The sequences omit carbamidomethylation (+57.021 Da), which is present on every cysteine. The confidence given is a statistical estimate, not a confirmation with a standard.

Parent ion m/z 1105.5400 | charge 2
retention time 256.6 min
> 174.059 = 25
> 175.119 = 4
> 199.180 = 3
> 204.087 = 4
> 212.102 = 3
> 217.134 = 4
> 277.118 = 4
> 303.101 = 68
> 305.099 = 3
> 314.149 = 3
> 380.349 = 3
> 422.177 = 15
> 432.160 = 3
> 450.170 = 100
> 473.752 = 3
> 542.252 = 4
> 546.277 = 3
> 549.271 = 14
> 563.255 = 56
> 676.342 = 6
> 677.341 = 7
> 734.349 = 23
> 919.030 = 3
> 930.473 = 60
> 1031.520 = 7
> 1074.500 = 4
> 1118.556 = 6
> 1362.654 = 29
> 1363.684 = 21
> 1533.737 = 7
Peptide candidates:
1) [Carbamyl]-MEFLLGNPFSTPVGQCLEK: 0.90
Mods: carbamylation on the N-terminus | Elemental formula: C98H152N24O30S2 | Calculated monoisotopic mass: 2209.0548 Da | Matched intensity: 31% | Backbone bonds with an ion: 8 of 18 | Protein: TOM1-like protein 2 (TOM1L2, Q6ZVM7) | Protein positions: 1-19 | Taxon: Homo sapiens | Precursor neutral mass: 2209.065 Da
Matched peaks:
y4+	549.271
b5+	677.341
b6+	734.349
y8+	930.473
y9+	1031.520
b9-H2O+	1074.500
y10+	1118.556
y12+	1362.654
b14+	1533.737

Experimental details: The sample derives from Homo sapiens. Sample conditions: material: colon mucosa biopsy (sigmoid); clinical group: healthy control; method: nanoLC C18, Q Exactive Plus, positive DDA, label-free. The peptides come from proteins digested with trypsin. Fragmentation method: HCD.